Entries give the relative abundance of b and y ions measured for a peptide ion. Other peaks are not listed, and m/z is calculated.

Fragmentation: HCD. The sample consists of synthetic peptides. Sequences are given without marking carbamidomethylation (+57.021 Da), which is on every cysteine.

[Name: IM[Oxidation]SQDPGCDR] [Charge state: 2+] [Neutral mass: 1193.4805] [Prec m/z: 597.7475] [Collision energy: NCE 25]
# Mass,Abund,Annotation
261.127,40,b2
348.159,9,b3
467.688,5,y8 2+
476.217,5,b4
507.198,5,y4
541.206,21,y9 2+
591.244,18,b5
604.251,69,y5
719.278,25,y6
847.336,9,y7
934.368,100,y8
1081.404,6,y9

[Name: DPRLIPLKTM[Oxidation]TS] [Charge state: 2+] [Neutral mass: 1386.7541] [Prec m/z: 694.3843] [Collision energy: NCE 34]
# Mass,Abund,Annotation
106.050,2,y1
207.098,6,y2
213.087,1,b2
346.708,1,b6 2+
354.133,6,y3
455.181,6,y4
482.272,1,b4
517.821,1,b9 2+
583.276,6,y5
588.344,1,y10 2+
595.356,5,b5
636.871,100,y11 2+
696.360,1,y6
793.412,11,y7
805.493,2,b7
933.588,3,b8

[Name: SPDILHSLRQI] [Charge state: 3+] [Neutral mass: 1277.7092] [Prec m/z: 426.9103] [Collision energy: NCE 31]
# Mass,Abund,Annotation
132.102,5,y1
185.092,18,b2
300.119,7,b3
332.177,4,b6 2+
377.222,52,y6 2+
413.203,3,b4
416.262,14,y3
433.764,18,y7 2+
490.306,7,y8 2+
529.346,17,y4
547.819,37,y9 2+
596.346,12,y10 2+
616.378,100,y5
753.437,70,y6
866.521,27,y7
979.605,2,y8
1094.632,2,y9

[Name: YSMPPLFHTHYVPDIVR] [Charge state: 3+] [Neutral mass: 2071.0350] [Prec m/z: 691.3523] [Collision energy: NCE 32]
# Mass,Abund,Annotation
175.119,10,y1
251.103,21,b2
274.187,1,y2
300.179,3,y5 2+
387.271,17,y3
499.775,3,y8 2+
502.298,1,y4
550.298,2,y9 2+
599.351,31,y5
618.828,6,y10 2+
692.362,6,y11 2+
698.420,10,y6
748.904,5,y12 2+
797.430,43,y13 2+
845.957,100,y14 2+
861.483,15,y7
911.477,9,y15 2+
954.993,7,y16 2+
998.542,11,y8
1099.589,11,y9
1236.648,5,y10
1383.717,2,y11
1496.801,1,y12
1593.854,2,y13

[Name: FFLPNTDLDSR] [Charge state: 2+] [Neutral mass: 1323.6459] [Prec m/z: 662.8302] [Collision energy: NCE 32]
# Mass,Abund,Annotation
175.119,2,y1
262.151,31,y2
295.144,71,b2
377.178,3,y3
408.228,3,b3
410.693,1,y7 2+
459.220,37,y8 2+
490.262,8,y4
505.281,1,b4
515.762,10,y9 2+
605.289,4,y5
706.337,9,y6
820.380,11,y7
917.432,100,y8
1030.516,13,y9
1177.585,1,y10

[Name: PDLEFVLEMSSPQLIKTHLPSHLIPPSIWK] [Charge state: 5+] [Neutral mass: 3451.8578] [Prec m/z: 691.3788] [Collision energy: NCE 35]
# Mass,Abund,Annotation
147.113,27,y1
213.087,36,b2
326.171,47,b3
333.192,30,y2
364.211,13,y6 2+
364.218,13,y9 3+
455.214,43,b4
545.824,6,y9 2+
589.340,4,y10 2+
602.282,65,b5
630.361,14,y5
637.866,21,y11 2+
694.408,7,y12 2+
701.350,64,b6
727.414,100,y6
735.768,20,y19 3+
764.779,6,y20 3+
793.790,13,y21 3+
813.462,8,y14 2+
814.435,19,b7
837.470,14,y22 3+
840.498,20,y7
877.509,15,y15 2+
880.484,12,y23 3+
953.582,6,y8
1274.726,10,y11

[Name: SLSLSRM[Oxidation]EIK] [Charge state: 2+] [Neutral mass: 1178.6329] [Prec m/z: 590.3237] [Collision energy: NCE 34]
# Mass,Abund,Annotation
147.113,100,y1
201.123,100,b2
260.197,61,y2
288.155,19,b3
446.750,12,y7 2+
490.266,43,y8 2+
536.275,11,y4
546.808,14,y9 2+
779.408,29,y6
892.492,21,y7
920.451,68,b8
979.524,55,y8
1033.535,19,b9

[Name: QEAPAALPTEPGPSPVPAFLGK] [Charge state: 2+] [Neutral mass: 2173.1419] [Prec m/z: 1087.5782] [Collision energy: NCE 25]
# Mass,Abund,Annotation
204.134,4,y2
258.108,3,b2
317.218,3,y3
329.146,10,b3
464.287,1,y4
497.235,3,b5
568.273,13,b6
632.377,21,y6
681.357,46,b7
747.404,12,y15 2+
803.946,6,y16 2+
828.498,5,y8
839.464,1,y17 2+
879.457,1,b9
923.509,43,y19 2+
959.028,13,y20 2+
1008.500,14,b10
1012.583,1,y10
1166.657,49,y12
1295.699,4,y13
1346.659,1,b14
1396.747,1,y14
1493.800,100,y15
1542.780,7,b16
1606.884,12,y16
1677.921,4,y17
1846.011,5,y19

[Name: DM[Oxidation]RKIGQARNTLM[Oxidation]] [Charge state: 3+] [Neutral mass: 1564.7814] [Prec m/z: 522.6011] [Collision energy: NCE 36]
# Mass,Abund,Annotation
166.053,100,y1
263.070,1,b2
274.136,1,b4 2+
279.137,5,y2
330.679,5,b5 2+
359.189,2,b6 2+
380.185,1,y3
419.171,1,b3
458.737,1,b8 2+
510.269,1,y9 2+
536.788,2,b9 2+
547.266,4,b4
574.316,1,y10 2+
593.809,3,b10 2+
644.333,18,b11 2+
650.329,2,y5
652.367,2,y11 2+
700.875,31,b12 2+
721.366,5,y6
849.425,2,y7
906.446,4,y8

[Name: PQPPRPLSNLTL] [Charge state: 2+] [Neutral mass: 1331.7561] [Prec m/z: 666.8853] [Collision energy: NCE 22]
# Mass,Abund,Annotation
132.102,1,y1
226.119,98,b2
233.150,9,y2
323.171,1,b3
346.234,1,y3
494.272,3,b9 2+
547.309,1,y5
550.814,20,b10 2+
554.330,71,y10 2+
576.325,2,b5
601.338,40,b11 2+
618.359,2,y11 2+
757.445,2,y7
786.462,2,b7
987.537,3,b9
1010.599,4,y9
1100.621,7,b10
1107.652,100,y10

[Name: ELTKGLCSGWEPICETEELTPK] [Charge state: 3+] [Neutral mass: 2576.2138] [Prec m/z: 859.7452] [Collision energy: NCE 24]
# Mass,Abund,Annotation
147.113,5,y1
243.134,3,b2
244.166,15,y2
345.213,10,y3
553.755,7,y9 2+
566.776,4,b10 2+
631.298,11,b11 2+
642.382,4,b6
658.824,100,y11 2+
679.824,7,b12 2+
716.383,7,y6
723.345,3,y12 2+
802.413,6,b7
816.381,3,b14 2+
816.385,3,y13 2+
817.430,6,y7
946.466,18,b9
946.473,18,y8
1106.503,30,y9
1132.546,10,b10
1167.535,4,b20 2+
1219.588,3,y10
1261.588,40,b11
1316.640,55,y11
1445.683,4,y12

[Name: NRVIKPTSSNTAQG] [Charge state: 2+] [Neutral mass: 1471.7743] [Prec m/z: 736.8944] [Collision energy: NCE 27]
# Mass,Abund,Annotation
204.098,21,y2
271.151,10,b2
370.220,9,b3
483.304,67,b4
599.831,19,b11 2+
611.399,100,b5
635.349,41,b12 2+
699.378,77,b13 2+
862.390,58,y9
896.531,9,b8
990.485,14,y10
1097.606,12,b10
1269.691,27,b12

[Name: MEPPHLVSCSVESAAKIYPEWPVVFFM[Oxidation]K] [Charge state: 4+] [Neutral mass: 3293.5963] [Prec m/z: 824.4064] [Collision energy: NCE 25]
# Mass,Abund,Annotation
147.113,16,y1
261.090,30,b2
294.148,6,y2
441.217,11,y3
442.241,76,y7 2+
535.281,14,y8 2+
569.755,7,b10 2+
588.285,27,y4
592.255,8,b5
667.325,9,b18 3+
687.353,38,y5
705.339,7,b6
729.860,7,y11 2+
786.422,20,y6
804.407,21,b7
850.449,10,y13 2+
883.475,100,y7
918.953,9,b17 2+
965.003,12,y16 2+
1000.484,66,b18 2+
1012.178,11,y26 3+
1029.524,31,y17 2+
1069.554,11,y8
1113.532,47,b20 2+
1122.574,17,y19 2+
1206.572,30,b21 2+
1295.640,13,y22 2+
1295.649,13,y10